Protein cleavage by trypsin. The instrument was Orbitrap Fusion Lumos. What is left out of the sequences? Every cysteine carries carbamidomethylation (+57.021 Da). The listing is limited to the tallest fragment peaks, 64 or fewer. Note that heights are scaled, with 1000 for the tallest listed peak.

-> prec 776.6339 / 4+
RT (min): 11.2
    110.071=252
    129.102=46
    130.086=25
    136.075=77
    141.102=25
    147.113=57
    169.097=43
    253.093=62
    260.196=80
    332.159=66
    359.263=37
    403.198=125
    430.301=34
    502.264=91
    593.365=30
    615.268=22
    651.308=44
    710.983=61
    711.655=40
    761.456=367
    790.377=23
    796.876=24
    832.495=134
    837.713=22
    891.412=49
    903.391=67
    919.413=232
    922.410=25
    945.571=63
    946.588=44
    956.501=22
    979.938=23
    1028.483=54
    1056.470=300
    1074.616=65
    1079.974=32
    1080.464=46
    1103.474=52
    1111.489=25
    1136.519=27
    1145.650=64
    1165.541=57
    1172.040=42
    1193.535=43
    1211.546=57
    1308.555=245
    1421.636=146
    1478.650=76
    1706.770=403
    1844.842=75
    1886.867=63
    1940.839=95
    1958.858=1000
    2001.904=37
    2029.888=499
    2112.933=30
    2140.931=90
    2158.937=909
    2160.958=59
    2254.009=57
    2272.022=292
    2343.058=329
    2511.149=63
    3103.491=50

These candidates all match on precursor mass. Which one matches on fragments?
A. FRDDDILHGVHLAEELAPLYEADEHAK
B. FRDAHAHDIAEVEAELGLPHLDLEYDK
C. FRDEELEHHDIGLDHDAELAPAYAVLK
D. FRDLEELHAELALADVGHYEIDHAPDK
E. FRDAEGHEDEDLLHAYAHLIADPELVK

C - FRDEELEHHDIGLDHDAELAPAYAVLK. Matched b and y ions by option: 1 for A, 1 for B, 30 for C, 2 for D and 2 for E.

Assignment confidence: 0.99
Fragment assignments: imm(H) (110.071), y1-H2O (129.102), y1-NH3 (130.086), imm(Y) (136.075), int AP-CO (141.102), y1 (147.113), int AP (169.097), int HD (253.093), y2 (260.196), int PAY (332.159), y3 (359.263), int APAY (403.198), y4 (430.301), int PAYAV (502.264), y5 (593.365), y7 (761.456), b6 (790.377), y8 (832.495), b22+++ (837.713), b7 (919.413), b15++ (922.410), y9 (945.571), b16++ (979.938), a8 (1028.483), b8 (1056.470), y10 (1074.616), b18++ (1079.974), b19++ (1136.519), y11 (1145.650), a9 (1165.541), b20++ (1172.040), b9 (1193.535), b21-H2O++ (1211.546), b10 (1308.555), b11 (1421.636), b12 (1478.650), b14 (1706.770), b16-H2O (1940.839), b16 (1958.858), a17 (2001.904), b17 (2029.888), b18-H2O (2140.931), b18 (2158.937), b19-H2O (2254.009), b19 (2272.022), b20 (2343.058), b22 (2511.149), parent (3103.491)